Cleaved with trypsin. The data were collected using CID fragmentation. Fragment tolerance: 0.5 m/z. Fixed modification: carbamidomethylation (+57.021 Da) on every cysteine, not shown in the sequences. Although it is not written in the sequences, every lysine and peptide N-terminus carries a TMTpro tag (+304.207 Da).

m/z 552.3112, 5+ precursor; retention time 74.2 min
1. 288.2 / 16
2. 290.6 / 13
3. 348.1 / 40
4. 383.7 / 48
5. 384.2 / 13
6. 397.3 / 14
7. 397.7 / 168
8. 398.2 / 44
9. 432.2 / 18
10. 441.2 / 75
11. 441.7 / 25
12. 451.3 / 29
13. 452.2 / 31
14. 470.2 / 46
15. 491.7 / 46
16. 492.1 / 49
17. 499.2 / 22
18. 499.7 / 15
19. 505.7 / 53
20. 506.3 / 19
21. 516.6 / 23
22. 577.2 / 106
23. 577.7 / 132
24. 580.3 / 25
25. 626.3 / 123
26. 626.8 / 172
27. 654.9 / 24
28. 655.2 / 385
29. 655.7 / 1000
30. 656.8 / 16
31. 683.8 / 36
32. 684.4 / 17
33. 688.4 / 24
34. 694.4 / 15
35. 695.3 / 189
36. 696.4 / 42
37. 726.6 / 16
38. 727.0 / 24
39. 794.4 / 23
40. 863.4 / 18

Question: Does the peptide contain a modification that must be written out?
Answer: None.

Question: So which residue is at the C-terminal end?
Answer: Lysine (K)

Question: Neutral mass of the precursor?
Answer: The m/z less the proton mass (1.00728), all multiplied by 5, is 2756.520 Da.

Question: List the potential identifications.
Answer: FQDVSFAYPNRPDRPVLK 99%

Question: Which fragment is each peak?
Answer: 397.7 is b(4)^2+, 451.3 is y(1), 452.2 is b(1), 577.7 is y(12)^3+, 580.3 is b(2), 626.8 is y(13)^3+, 655.7 is y(14)^3+, 695.3 is b(3), 696.4 is b(3) isotope, 794.4 is b(4)